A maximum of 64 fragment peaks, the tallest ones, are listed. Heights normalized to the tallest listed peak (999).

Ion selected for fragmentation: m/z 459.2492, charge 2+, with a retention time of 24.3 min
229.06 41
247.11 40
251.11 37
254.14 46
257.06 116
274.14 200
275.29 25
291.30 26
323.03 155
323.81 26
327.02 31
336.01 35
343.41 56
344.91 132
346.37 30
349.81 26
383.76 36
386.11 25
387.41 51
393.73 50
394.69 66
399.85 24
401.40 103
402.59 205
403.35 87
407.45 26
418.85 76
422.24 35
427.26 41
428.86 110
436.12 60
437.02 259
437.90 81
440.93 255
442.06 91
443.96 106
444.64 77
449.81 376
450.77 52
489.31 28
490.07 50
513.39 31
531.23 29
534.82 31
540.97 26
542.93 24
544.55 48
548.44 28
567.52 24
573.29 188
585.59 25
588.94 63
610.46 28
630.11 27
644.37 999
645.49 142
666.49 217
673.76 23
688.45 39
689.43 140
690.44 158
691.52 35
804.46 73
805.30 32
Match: IC[Carbamidomethyl]AGEVLR [99%]
Elemental formula: C38H68N12O12S; Monoisotopic mass: 916.4800 Da; Precursor mass error: +4.1 ppm; Protein's organism: Trypanosoma brucei; Neutral mass: 916.484 Da; Stretches of unproven order: G4-E5, V6-R8
Peak annotations:
644.37	y6
449.81	parent-18(2+)
274.14	b2
573.29	y5
323.03	y6(2+)
645.49	y6 13C
804.46	y7
387.41	y3
805.30	y7 13C
531.23	b5

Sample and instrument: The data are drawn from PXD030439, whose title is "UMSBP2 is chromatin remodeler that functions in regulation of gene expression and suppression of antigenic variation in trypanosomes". Sampled organism(s): Trypanosoma brucei. Cell lysate passed over TbUMSBP2 affinity column; high-salt eluates separated by SDS-PAGE, bands excised and trypsin-digested; peptides analysed by LC-MS/MS on LTQ Orbitrap. Recorded for this sample: material: cell lysate; treatment: affinity pull-down with TbUMSBP2 bait; extract: high-salt eluate, SDS-PAGE gel band, tryptic digest. The protease used was trypsin. Acquired on LTQ Orbitrap with CID. Fragment masses are of low resolution, good to about 0.5 m/z.